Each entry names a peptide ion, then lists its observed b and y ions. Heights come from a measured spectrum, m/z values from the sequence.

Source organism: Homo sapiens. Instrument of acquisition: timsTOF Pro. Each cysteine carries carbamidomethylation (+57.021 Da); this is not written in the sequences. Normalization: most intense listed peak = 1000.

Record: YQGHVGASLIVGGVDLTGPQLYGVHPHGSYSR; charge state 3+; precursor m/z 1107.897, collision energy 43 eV
486.210; 1000 <b4+>
585.278; 583 <b5+>
642.299; 817 <b6+>
706.327; 765 <y6+>
713.337; 539 <b7+>
803.379; 800 <y7+>
827.908; 756 <y15++>
940.438; 617 <y8+>
1026.537; 922 <b10+>
1070.532; 974 <y20++>
1096.528; 991 <y10+>
1369.206; 756 <y27++>
1453.743; 374 <b15+>

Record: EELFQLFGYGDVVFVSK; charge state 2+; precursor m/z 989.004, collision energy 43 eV
333.213; 858 <y3+>
480.282; 849 <y4+>
519.245; 670 <b4+>
647.304; 660 <b5+>
678.419; 953 <y6+>
760.388; 1000 <b6+>
850.467; 679 <y8+>
964.477; 472 <b8+>
1013.530; 462 <y9+>
1070.552; 792 <y10+>
1217.620; 547 <y11+>
1458.763; 745 <y13+>

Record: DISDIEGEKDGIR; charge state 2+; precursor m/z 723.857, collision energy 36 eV
229.118; 693 <b2+>
345.224; 511 <y3+>
431.177; 482 <b4+>
544.261; 693 <b5+>
588.346; 394 <y5+>
673.304; 518 <b6+>
717.389; 241 <y6+>
774.410; 1000 <y7+>
903.453; 409 <y8+>
987.463; 664 <b9+>
1016.537; 518 <y9+>
1131.564; 372 <y10+>
1218.596; 445 <y11+>

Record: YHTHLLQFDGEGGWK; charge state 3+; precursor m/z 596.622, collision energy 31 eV
383.206; 1000 <b6++>
447.235; 456 <y4+>
539.236; 392 <b4+>
568.772; 496 <y10++>
578.283; 504 <b9++>
633.299; 760 <y6+>
652.320; 608 <b5+>
748.326; 840 <y7+>
765.404; 296 <b6+>
895.394; 656 <y8+>
1023.453; 296 <y9+>

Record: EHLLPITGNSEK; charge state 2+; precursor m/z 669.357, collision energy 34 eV
267.109; 775 <b2+>
363.187; 506 <y3+>
380.193; 538 <b3+>
493.277; 331 <b4+>
590.330; 419 <b5+>
635.299; 875 <y6+>
845.436; 1000 <y8+>
958.520; 256 <y9+>
1062.558; 619 <b10+>
1071.604; 462 <y10+>
1191.600; 419 <b11+>

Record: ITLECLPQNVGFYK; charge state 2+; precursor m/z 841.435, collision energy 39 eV
310.176; 1000 <y2+>
457.245; 1000 <y3+>
457.266; 932 <b4+>
514.266; 553 <y4+>
617.296; 641 <b5+>
952.489; 650 <y8+>
955.492; 534 <b8+>
1065.573; 650 <y9+>
1168.603; 87 <b10+>
1225.603; 815 <y10+>
1354.646; 708 <y11+>

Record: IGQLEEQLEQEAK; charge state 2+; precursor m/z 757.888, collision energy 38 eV
299.171; 852 <b3+>
412.255; 669 <b4+>
475.251; 426 <y4+>
541.298; 469 <b5+>
604.294; 548 <y5+>
670.341; 513 <b6+>
717.378; 800 <y6+>
798.399; 722 <b7+>
845.436; 409 <y7+>
974.479; 1000 <y8+>
1103.521; 644 <y9+>
1168.584; 765 <b10+>
1216.606; 409 <y10+>
1297.627; 661 <b11+>
1344.664; 270 <y11+>
1401.686; 383 <y12+>

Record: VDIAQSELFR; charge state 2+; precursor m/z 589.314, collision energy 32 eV
328.187; 186 <b3+>
399.224; 21 <b4+>
435.271; 264 <y3+>
527.282; 183 <b5+>
564.314; 346 <y4+>
651.346; 754 <y5+>
743.357; 140 <b7+>
779.405; 981 <y6+>
850.442; 1000 <y7+>
963.526; 282 <y8+>
1078.553; 504 <y9+>

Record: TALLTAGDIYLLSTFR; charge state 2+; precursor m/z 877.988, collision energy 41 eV
286.176; 1000 <b3+>
399.260; 533 <b4+>
500.308; 667 <b5+>
510.267; 725 <y4+>
571.345; 317 <b6+>
623.351; 575 <y5+>
628.366; 492 <b7+>
736.435; 717 <y6+>
743.393; 617 <b8+>
856.477; 325 <b9+>
899.499; 408 <y7+>
1012.583; 242 <y8+>
1019.541; 558 <b10+>
1127.609; 508 <y9+>
1184.631; 583 <y10+>
1255.668; 800 <y11+>
1356.716; 600 <y12+>

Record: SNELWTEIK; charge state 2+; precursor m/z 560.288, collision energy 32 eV
260.197; 338 <y2+>
331.125; 171 <b3+>
389.239; 331 <y3+>
444.209; 177 <b4+>
490.287; 423 <y4+>
676.366; 1000 <y5+>
731.336; 262 <b6+>
789.451; 925 <y6+>
918.493; 229 <y7+>
1032.536; 121 <y8+>

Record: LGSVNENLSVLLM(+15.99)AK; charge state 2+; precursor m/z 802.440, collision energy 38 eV
357.213; 327 <b4+>
600.299; 412 <b6+>
690.422; 1000 <y6+>
827.426; 386 <b8+>
914.458; 556 <b9+>
1004.581; 170 <y9+>
1133.623; 379 <y10+>
1247.666; 935 <y11+>
1346.735; 686 <y12+>

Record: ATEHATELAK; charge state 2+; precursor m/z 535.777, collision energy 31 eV
439.194; 525 <b4+>
510.231; 305 <b5+>
561.324; 1000 <y5+>
611.278; 232 <b6+>
632.361; 362 <y6+>
740.321; 396 <b7+>
769.420; 463 <y7+>
853.405; 571 <b8+>
898.463; 412 <y8+>
924.442; 565 <b9+>

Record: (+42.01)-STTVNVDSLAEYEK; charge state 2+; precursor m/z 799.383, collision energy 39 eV
332.145; 680 <b3+>
431.214; 1000 <b4+>
439.219; 950 <y3+>
568.261; 980 <y4+>
639.298; 510 <y5+>
644.325; 500 <b6+>
752.383; 760 <y6+>
839.415; 280 <y7+>
954.441; 580 <y8+>
1053.510; 300 <y9+>
1167.553; 950 <y10+>
1266.621; 220 <y11+>

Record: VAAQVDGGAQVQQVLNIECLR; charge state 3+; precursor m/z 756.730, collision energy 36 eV
370.208; 1000 <b4+>
448.234; 776 <y3+>
469.277; 799 <b5+>
577.276; 586 <y4+>
584.304; 592 <b6+>
641.325; 363 <b7+>
690.360; 413 <y5+>
698.347; 397 <b8+>
769.384; 497 <b9+>
804.403; 765 <y6+>
897.442; 335 <b10+>
900.457; 402 <y16++>
917.487; 704 <y7+>
996.511; 251 <b11+>
1016.556; 408 <y8+>
1124.569; 352 <b12+>
1144.614; 224 <y9+>
1252.628; 307 <b13+>
1272.673; 235 <y10+>